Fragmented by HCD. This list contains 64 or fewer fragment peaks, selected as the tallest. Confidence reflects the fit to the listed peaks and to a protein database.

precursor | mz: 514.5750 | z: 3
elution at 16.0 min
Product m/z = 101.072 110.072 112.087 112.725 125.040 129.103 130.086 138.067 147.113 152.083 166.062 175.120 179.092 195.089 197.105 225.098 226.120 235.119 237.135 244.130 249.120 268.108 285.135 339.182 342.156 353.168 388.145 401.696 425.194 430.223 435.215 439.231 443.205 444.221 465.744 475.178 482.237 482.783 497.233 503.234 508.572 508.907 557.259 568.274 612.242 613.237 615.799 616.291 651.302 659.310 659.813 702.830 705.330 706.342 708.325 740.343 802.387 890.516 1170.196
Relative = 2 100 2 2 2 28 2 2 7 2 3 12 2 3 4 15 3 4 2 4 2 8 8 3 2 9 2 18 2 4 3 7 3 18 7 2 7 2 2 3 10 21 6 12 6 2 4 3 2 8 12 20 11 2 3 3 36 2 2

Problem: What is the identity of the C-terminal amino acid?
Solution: Arginine, written R.

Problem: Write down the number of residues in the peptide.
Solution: Number of residues: 13.

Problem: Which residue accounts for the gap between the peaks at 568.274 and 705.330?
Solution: Observed difference: 137.056. Matching residue: histidine (H). Residue mass: 137.059.

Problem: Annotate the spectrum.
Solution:
* 175.120 = y1
* 439.231 = y3
* 568.274 = y4
* 705.330 = y5
* 353.168 = y5++
* 802.387 = y6
* 401.696 = y6++
* 465.744 = y7++
* 615.799 = y10++
* 659.310 = y11++
* 702.830 = y12++
* 225.098 = b2
* 612.242 = b6
* 197.105 = a2
* 508.572 = prec-H2O+++
* 235.119 = int(PH)
* 244.130 = int(DK)
* 388.145 = int(SGQD)
* 101.072 = immonium Q
* 110.072 = immonium H
* 112.087 = immonium R-NH3
* 659.813 = y11++ M+1

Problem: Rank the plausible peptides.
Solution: HSSGQDKPHETYR (confident)

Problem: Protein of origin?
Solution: General transcription factor 3C polypeptide 1 (GTF3C1, Q12789), residues 601 to 613.

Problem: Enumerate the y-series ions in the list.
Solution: y1, y3, y4, y5, y6, y7, y10, y11 and y12.

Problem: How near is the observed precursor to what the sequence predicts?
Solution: Computed m/z 514.5746, giving +0.8 ppm error.

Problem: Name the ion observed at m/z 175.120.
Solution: Peak at m/z 175.120, assigned y1: the last residue (R), charge 1+.